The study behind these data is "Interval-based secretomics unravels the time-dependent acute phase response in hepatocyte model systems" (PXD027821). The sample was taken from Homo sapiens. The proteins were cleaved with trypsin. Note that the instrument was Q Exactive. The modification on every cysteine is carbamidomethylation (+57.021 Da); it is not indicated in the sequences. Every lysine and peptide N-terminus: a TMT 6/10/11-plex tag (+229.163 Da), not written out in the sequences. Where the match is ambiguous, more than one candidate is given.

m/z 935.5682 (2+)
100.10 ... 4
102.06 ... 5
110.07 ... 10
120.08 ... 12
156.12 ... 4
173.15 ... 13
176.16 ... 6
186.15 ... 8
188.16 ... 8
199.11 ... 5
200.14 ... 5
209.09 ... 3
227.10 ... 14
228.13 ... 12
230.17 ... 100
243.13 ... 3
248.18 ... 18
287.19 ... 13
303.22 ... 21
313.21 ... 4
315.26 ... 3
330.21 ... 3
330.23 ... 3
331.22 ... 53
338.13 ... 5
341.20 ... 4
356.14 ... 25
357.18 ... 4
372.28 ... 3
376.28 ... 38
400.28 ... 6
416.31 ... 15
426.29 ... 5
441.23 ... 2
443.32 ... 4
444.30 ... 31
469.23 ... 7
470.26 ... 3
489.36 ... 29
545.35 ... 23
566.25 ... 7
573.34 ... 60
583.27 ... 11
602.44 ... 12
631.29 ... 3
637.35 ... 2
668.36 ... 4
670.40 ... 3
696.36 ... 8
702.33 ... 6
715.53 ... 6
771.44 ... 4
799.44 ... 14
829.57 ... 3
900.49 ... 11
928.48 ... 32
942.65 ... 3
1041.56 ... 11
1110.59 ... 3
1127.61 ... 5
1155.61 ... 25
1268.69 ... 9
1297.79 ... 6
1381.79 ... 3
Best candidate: TLEPEELNLILK
Match confidence: 99%
Precursor error: -0.5 ppm | Intensity explained: 80% | Bond coverage: 11 of 11 | Protein match: Sulfotransferase 2A1 (SULT2A1, Q06520) | Observed mass: 1869.122 Da | Order taken from the database: none
Ions assigned:
100.10 ... 4 ?
102.06 ... 5 immonium E
110.07 ... 10 ?
120.08 ... 12 ?
156.12 ... 4 ?
173.15 ... 13 ?
176.16 ... 6 ?
186.15 ... 8 ?
188.16 ... 8 ?
199.11 ... 5 internal EP-CO
200.14 ... 5 internal LN-CO
209.09 ... 3 internal EP-H2O
227.10 ... 14 internal EP
228.13 ... 12 internal LN
230.17 ... 100 whole tag
243.13 ... 3 internal LE
248.18 ... 18 ?
287.19 ... 13 ?
303.22 ... 21 a1
313.21 ... 4 ?
315.26 ... 3 ?
330.21 ... 3 ?
330.23 ... 3 ?
331.22 ... 53 b1
338.13 ... 5 internal EPE-H2O
341.20 ... 4 ?
356.14 ... 25 internal EPE
357.18 ... 4 internal ELN
372.28 ... 3 ?
376.28 ... 38 y1
400.28 ... 6 ?
416.31 ... 15 a2
426.29 ... 5 b2-H2O
441.23 ... 2 ?
443.32 ... 4 ?
444.30 ... 31 b2
469.23 ... 7 internal LEPE
470.26 ... 3 internal ELNL
489.36 ... 29 y2
545.35 ... 23 a3
566.25 ... 7 ?
573.34 ... 60 b3
583.27 ... 11 internal PEELN
602.44 ... 12 y3
631.29 ... 3 ?
637.35 ... 2 ?
668.36 ... 4 ?
670.40 ... 3 b4
696.36 ... 8 internal PEELNL
702.33 ... 6 ?
715.53 ... 6 y4
771.44 ... 4 a5
799.44 ... 14 b5
829.57 ... 3 y5
900.49 ... 11 a6
928.48 ... 32 b6
942.65 ... 3 y6
1041.56 ... 11 b7
1110.59 ... 3 ?
1127.61 ... 5 a8
1155.61 ... 25 b8
1268.69 ... 9 b9
1297.79 ... 6 y9
1381.79 ... 3 b10